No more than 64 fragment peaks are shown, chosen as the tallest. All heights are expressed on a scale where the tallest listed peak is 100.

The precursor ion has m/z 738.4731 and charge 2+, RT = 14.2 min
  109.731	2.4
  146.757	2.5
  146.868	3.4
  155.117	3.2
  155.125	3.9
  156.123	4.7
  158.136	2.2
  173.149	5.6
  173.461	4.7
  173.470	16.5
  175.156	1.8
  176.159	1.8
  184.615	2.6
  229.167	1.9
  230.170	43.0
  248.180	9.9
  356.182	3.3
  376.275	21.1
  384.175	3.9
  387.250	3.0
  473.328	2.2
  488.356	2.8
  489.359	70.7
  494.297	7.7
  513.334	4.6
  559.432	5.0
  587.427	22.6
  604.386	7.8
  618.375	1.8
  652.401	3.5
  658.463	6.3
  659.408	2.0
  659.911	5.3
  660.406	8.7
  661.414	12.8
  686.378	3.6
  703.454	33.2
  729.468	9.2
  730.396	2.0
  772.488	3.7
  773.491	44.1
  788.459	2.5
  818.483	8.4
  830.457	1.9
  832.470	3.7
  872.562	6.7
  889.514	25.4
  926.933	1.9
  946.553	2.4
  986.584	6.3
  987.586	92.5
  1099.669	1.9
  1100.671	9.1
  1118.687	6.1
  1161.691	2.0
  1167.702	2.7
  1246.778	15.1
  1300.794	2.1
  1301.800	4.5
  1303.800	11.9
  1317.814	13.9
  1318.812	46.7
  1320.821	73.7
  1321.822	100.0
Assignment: [+229.1629]-K[+229.1629]ADVDLK[+229.1629]
Estimated probability: 99%
Precursor mass error: -0.8 ppm; Bonds covered: 6 of 6; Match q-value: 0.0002; Neutral mass: 1474.932 Da
Assignments:
  109.731	2.4 [?]
  146.757	2.5 [?]
  146.868	3.4 [?]
  155.117	3.2 [?]
  155.125	3.9 [?]
  156.123	4.7 [?]
  158.136	2.2 [?]
  173.149	5.6 [?]
  173.461	4.7 [?]
  173.470	16.5 [?]
  175.156	1.8 [?]
  176.159	1.8 [?]
  184.615	2.6 [?]
  229.167	1.9 [?]
  230.170	43.0 [cleaved tag]
  248.180	9.9 [?]
  356.182	3.3 [?]
  376.275	21.1 [y(1)]
  384.175	3.9 [?]
  387.250	3.0 [?]
  473.328	2.2 [?]
  488.356	2.8 [?]
  489.359	70.7 [y(2)]
  494.297	7.7 [b(5)++]
  513.334	4.6 [?]
  559.432	5.0 [a(1)]
  587.427	22.6 [b(1)]
  604.386	7.8 [y(3)]
  618.375	1.8 [?]
  652.401	3.5 [?]
  658.463	6.3 [b(2)]
  659.408	2.0 [?]
  659.911	5.3 [?]
  660.406	8.7 [?]
  661.414	12.8 [?]
  686.378	3.6 [?]
  703.454	33.2 [y(4)]
  729.468	9.2 [parent-H2O++]
  730.396	2.0 [?]
  772.488	3.7 [?]
  773.491	44.1 [b(3)]
  788.459	2.5 [?]
  818.483	8.4 [y(5)]
  830.457	1.9 [?]
  832.470	3.7 [?]
  872.562	6.7 [b(4)]
  889.514	25.4 [y(6)]
  926.933	1.9 [?]
  946.553	2.4 [?]
  986.584	6.3 [?]
  987.586	92.5 [b(5)]
  1099.669	1.9 [?]
  1100.671	9.1 [b(6)]
  1118.687	6.1 [?]
  1161.691	2.0 [?]
  1167.702	2.7 [?]
  1246.778	15.1 [?]
  1300.794	2.1 [?]
  1301.800	4.5 [?]
  1303.800	11.9 [?]
  1317.814	13.9 [?]
  1318.812	46.7 [?]
  1320.821	73.7 [?]
  1321.822	100.0 [?]

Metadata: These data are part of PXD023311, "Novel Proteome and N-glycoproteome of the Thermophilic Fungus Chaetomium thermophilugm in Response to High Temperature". Derived from Thermochaetoides thermophila. Sample details: strain: CGMCC 3.17990; material: mycelium; medium: CCM medium; time: 3 days growth; temperature: 30, 50 and 55 °C mixed in one TMT set; fraction: 3. The digestion used trypsin. Instrument: Q Exactive Plus (fragmentation by HCD).